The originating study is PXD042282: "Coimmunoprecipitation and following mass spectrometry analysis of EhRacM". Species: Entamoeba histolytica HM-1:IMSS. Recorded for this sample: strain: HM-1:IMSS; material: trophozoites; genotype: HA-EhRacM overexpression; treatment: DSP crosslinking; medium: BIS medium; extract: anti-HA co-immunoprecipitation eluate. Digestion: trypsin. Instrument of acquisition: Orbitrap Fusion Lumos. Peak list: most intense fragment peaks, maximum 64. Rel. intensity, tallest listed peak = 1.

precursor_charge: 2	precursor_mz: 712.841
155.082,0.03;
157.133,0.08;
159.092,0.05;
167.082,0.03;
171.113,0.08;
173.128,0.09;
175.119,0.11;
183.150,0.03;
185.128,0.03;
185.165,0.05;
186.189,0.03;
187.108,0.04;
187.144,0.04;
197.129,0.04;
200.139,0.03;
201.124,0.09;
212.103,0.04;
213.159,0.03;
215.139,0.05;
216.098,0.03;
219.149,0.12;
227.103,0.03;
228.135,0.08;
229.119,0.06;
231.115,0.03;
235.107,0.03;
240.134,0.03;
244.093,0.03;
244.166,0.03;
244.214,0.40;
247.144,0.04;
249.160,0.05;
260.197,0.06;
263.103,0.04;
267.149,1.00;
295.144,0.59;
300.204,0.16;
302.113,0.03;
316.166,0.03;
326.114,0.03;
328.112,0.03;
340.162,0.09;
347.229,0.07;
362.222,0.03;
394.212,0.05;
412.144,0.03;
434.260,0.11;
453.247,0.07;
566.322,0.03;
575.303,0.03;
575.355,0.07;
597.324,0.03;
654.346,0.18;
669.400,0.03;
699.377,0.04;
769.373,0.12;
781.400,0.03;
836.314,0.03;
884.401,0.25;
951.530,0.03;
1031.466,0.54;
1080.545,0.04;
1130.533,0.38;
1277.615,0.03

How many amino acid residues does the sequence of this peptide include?
The peptide is 12 residues long.

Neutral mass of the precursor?
From (m/z − 1.00728) × 2 we get 1423.667 Da.

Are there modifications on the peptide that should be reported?
No modifications to list.

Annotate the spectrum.
int(SL-CO) = 173.128, int(SL) = 201.124, int(FV-CO) = 219.149, int(FD-CO) = 235.107, int(FV) = 247.144, y2 = 260.197, int(FD) = 263.103, a2 = 267.149, b2 = 295.144, y3 = 347.229, b3 = 394.212, y4 = 434.260, y5 = 597.324, y6 = 654.346, y7 = 769.373, y8 = 884.401, y9 = 1031.466, y10 = 1130.533, y11 = 1277.615

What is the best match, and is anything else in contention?
FFVFDDGYSSLK (99%)

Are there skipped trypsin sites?
Missed sites: 0.